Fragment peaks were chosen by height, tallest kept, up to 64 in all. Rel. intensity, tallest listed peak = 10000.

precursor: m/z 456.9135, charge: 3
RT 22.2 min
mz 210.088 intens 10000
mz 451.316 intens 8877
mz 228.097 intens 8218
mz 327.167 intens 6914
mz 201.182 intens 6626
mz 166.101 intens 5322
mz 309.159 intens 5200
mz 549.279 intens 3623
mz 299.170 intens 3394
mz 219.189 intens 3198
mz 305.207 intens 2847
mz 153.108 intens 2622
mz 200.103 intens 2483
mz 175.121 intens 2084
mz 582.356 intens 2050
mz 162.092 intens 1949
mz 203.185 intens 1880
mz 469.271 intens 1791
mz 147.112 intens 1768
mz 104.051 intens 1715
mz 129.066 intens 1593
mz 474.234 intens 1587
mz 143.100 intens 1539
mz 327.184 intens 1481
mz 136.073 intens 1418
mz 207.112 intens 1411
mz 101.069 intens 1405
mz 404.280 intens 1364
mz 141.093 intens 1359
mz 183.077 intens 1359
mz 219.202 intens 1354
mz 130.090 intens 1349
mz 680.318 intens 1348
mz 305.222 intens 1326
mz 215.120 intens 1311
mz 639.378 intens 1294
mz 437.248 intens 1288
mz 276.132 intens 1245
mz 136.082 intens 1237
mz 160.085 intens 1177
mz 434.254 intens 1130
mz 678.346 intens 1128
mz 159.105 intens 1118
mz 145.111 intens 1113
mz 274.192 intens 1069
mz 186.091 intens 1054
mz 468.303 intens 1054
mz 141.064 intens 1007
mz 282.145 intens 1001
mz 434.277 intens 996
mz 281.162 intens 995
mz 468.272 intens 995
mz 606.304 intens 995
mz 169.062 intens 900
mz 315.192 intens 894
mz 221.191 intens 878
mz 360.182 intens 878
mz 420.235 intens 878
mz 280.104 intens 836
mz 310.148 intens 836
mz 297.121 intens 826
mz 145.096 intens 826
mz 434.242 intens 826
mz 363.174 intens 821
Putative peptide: (+304.21)-VEGDNIYVR - 90%
Monoisotopic mass: 1367.7352 Da
Precursor mass error: -12.0 ppm
Intensity explained: 6%
Backbone bonds with an ion: 4 of 8
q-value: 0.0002
Organism: Felis catus
Precursor neutral mass: 1367.719 Da
Residues whose order the peaks leave open: E2-I6
What each peak is: [(175.12, "y1"), (274.19, "y2"), (437.25, "y3"), (404.28, "b1"), (474.23, "y8-H2O++")]

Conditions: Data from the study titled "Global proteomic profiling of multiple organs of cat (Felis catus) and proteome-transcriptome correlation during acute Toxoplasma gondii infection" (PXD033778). Biological source: Felis catus. Recorded for this sample: time: 7 days post-infection. The sample was digested using trypsin. These spectra were measured on TripleTOF 5600.